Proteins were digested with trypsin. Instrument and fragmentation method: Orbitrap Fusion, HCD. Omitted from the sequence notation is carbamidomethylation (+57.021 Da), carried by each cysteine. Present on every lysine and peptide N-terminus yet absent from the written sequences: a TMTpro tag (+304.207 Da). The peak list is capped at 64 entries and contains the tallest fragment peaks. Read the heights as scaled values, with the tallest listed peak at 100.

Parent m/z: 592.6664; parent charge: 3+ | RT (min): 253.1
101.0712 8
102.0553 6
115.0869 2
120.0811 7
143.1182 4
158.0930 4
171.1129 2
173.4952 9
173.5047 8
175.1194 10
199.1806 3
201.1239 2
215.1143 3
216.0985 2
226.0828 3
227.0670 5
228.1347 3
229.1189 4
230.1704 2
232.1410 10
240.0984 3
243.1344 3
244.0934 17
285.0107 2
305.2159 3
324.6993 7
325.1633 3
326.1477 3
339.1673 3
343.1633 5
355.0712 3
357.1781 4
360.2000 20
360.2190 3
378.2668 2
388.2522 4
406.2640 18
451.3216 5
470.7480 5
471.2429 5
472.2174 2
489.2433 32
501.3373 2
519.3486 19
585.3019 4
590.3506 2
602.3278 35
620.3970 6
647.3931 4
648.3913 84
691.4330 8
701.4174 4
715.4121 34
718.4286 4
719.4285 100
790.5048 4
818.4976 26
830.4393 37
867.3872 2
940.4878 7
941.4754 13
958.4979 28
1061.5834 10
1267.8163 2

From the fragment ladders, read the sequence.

Taking the precursor at m/z 592.6664 with its charge of 3+, we get a neutral mass of 1774.977 Da.

y ladder from the C-terminus, baseline water + proton = 19.018:
y1 175.1194: +156.1016 = R
y2 232.1410: +57.0216 = G
y3 360.2000: +128.0590 = Q
y4 489.2433: +129.0433 = E
y5 602.3278: +113.0845 = L/I
y6 715.4121: +113.0843 = L/I
y7 830.4393: +115.0272 = D
y8 958.4979: +128.0586 = Q
Gap from the last y ion to MH+: 817.49 = a gap, left open

The b ladder begins at 1.007 (a proton) and is read from the N-terminus:
b1 406.2640: +405.2567 = T with the terminal +304.21
b2 519.3486: +113.0846 = L/I
b3 648.3913: +129.0427 = E
b4 719.4285: +71.0372 = A
b5 818.4976: +99.0691 = V
b7 1061.5834: +243.0858 = tentatively D + Q, or E + N, or G + W, order unknown

The matched peptide reads TLEAVQDLLEQGR and has a calculated mass of 1774.975 Da. Note that the steps do not separate L from I.

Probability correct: 99%
Marked peaks:
101.0712 imm. Q
102.0553 imm. E
143.1182 int(AV-CO)
158.0930 y1-NH3
171.1129 int(AV)
175.1194 y1
201.1239 int(DL-CO)
215.1143 y2-NH3
216.0985 int(QD-CO)
228.1347 int(VQ)
229.1189 int(DL)
232.1410 y2
243.1344 int(LE)
244.0934 int(QD)
305.2159 cleaved tag
343.1633 int(VQD)
357.1781 int(QDL)
360.2000 y3
378.2668 a1
406.2640 b1
470.7480 y8-H2O^2
471.2429 y8-NH3^2
472.2174 y4-NH3
489.2433 y4
501.3373 b2-H2O
519.3486 b2
585.3019 y5-NH3
602.3278 y5
620.3970 a3
648.3913 b3
691.4330 a4
701.4174 b4-H2O
715.4121 y6
719.4285 b4
790.5048 a5
818.4976 b5
830.4393 y7
940.4878 y8-H2O
941.4754 y8-NH3
958.4979 y8
1061.5834 b7